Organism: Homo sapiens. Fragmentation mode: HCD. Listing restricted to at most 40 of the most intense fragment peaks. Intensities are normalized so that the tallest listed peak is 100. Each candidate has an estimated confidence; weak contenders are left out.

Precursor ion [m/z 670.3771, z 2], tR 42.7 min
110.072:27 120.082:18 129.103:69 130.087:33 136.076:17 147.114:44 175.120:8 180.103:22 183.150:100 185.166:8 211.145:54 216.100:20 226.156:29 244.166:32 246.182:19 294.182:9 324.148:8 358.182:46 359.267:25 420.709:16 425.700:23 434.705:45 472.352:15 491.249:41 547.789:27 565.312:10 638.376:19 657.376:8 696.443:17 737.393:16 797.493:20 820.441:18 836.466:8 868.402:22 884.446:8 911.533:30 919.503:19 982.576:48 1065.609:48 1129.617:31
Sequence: PLM(+15.99)ANTSHILVK, probability 99%
PTMs: oxidation on M3 | Error: +5.0 ppm | Intensity explained: 78% | Bond coverage: 9 of 11 | Measured neutral mass: 1338.740 Da | Order taken from the database: P1-L2, S7-H8
Marked peaks: 110.072 immonium H | 129.103 y(1)-H2O | 130.087 y(1)-NH3 | 147.114 y(1) | 183.150 a(2) | 211.145 b(2) | 216.100 NT internal | 246.182 y(2) | 294.182 b(3)-CH4SO | 358.182 b(3) | 359.267 y(3) | 425.700 b(8)-H2O++ | 434.705 b(8)++ | 472.352 y(4) | 491.249 b(9)++ | 547.789 b(10)++ | 565.312 y(10)++ | 638.376 p-CH4SO++ | 696.443 y(6) | 797.493 y(7) | 868.402 b(8) | 911.533 y(8) | 982.576 y(9) | 1065.609 y(10)-CH4SO | 1129.617 y(10)